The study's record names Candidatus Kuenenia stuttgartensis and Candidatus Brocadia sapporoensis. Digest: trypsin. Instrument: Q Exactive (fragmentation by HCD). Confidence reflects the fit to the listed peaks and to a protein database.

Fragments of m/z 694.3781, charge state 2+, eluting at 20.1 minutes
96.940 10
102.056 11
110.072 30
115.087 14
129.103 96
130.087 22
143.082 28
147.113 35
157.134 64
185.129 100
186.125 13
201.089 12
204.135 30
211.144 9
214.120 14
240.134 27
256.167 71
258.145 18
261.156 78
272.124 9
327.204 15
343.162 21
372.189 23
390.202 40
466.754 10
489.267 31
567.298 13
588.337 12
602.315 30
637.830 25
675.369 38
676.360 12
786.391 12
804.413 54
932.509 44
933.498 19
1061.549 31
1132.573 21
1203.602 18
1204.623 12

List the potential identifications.
IAAAEKESVVEGGK
Probability correct: 99%
Other contenders: none close

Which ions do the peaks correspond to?
147.11 = y1, 204.14 = y2, 261.16 = y3, 390.20 = y4, 489.27 = y5, 588.34 = y6, 675.37 = y7, 804.41 = y8, 932.51 = y9, 466.75 = y9(2+), 1061.55 = y10, 602.32 = y12(2+), 637.83 = y13(2+), 185.13 = b2, 256.17 = b3, 327.20 = b4, 129.10 = y1-H2O, 130.09 = y1-NH3, 186.13 = y2-H2O, 372.19 = y4-H2O, 157.13 = a2, 115.09 = int(AA-CO), 143.08 = int(AA), 201.09 = int(AE), 214.12 = int(AAA), 240.13 = int(EK-H2O), 258.15 = int(EK), 272.12 = int(AAE), 343.16 = int(AAAE), 102.06 = imm. E

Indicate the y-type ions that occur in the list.
y1, y2, y3, y4, y5, y6, y7, y8, y9, y10, y12 and y13.